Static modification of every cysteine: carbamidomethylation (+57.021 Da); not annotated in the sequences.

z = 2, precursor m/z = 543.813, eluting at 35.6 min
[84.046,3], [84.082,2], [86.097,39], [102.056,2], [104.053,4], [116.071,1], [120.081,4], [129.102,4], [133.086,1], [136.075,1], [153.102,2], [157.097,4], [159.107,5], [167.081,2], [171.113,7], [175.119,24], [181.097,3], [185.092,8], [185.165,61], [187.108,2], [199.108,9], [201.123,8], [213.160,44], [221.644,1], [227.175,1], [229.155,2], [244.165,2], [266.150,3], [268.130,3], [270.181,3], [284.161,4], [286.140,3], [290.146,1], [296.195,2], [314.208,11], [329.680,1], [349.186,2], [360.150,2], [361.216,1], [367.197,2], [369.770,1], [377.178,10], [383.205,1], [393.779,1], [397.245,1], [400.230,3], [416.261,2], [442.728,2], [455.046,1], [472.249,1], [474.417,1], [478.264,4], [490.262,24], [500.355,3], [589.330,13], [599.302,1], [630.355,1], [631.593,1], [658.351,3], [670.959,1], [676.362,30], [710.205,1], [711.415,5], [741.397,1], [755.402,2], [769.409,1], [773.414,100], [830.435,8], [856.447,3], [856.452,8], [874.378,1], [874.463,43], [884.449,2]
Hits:
1. LVTPSVLSDR, 0.99
Mods: none
Elemental formula: C47H83N13O16
Bonds covered: 8 of 9
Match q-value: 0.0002
Neutral mass: 1085.611 Da
Stretches of unproven order: L1-V2
Fragment annotation: [(86.10, "imm L/I"), (157.10, "internal PS-CO"), (167.08, "internal PS-H2O"), (171.11, "internal TP-CO"), (175.12, "y1"), (181.10, "internal TP-H2O"), (185.09, "internal PS"), (185.17, "a2"), (187.11, "internal SV"), (199.11, "internal TP"), (201.12, "internal VT"), (213.16, "b2"), (266.15, "internal PSV-H2O"), (268.13, "internal TPS-H2O"), (284.16, "internal PSV"), (286.14, "internal TPS"), (290.15, "y2"), (296.20, "b3-H2O"), (314.21, "b3"), (329.68, "y6-H2O++"), (360.15, "y3-NH3"), (377.18, "y3"), (397.25, "internal PSVL"), (472.25, "y4-H2O"), (478.26, "y9-H2O++"), (490.26, "y4"), (589.33, "y5"), (599.30, "internal PSVLSD"), (658.35, "y6-H2O"), (676.36, "y6"), (755.40, "y7-H2O"), (773.41, "y7"), (856.45, "y8-H2O"), (874.46, "y8")]

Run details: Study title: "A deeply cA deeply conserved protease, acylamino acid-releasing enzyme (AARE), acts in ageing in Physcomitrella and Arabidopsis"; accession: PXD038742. Sample details: organism: Physcomitrella patens. Digestion: trypsin. Tandem mass spectra were obtained on Q Exactive.